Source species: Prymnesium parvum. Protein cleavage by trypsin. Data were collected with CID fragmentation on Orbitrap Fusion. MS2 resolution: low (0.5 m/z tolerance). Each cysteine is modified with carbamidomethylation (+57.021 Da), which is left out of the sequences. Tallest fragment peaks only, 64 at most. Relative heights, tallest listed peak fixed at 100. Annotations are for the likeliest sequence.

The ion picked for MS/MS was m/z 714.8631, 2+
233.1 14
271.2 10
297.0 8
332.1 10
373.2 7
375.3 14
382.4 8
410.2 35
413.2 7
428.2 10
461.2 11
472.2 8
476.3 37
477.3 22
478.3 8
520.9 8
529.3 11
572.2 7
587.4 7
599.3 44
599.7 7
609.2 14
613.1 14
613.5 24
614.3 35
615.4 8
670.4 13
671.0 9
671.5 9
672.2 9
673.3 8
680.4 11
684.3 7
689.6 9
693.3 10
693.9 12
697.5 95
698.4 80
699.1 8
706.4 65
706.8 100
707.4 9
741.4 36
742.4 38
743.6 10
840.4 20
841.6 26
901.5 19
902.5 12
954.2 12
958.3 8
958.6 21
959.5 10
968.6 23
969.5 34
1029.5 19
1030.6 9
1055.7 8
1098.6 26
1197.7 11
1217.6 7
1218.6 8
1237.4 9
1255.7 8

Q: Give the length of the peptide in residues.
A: Length: 12 residues.

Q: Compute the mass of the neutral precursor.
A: 1427.712 Da, found by subtracting 1.00728 from the m/z and multiplying the difference by 2.

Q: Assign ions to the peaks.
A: precursor-NH3++ at 706.8 | y4 at 476.3 | y6 at 741.4 | y5 at 613.5 | y8 at 968.6 | y7 at 840.4 | b2 at 233.1 | y3 at 375.3 | b6-H2O at 670.4 | b4 at 461.2 | b3 at 332.1 | y2-NH3 at 271.2 | b5-NH3 at 572.2

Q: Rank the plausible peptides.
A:
1. TMVEQVQHTSIR (0.99)

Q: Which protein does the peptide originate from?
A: Glutamate synthase [NADH] (AB1Y20_018047, A0AB34JQM8), residues 877 to 888.

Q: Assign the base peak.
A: Ion: precursor-NH3++. m/z: 706.8. Corresponds to the whole peptide after loss of ammonia.

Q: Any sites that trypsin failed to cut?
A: Count: 0.

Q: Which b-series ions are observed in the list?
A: b2, b3 and b4.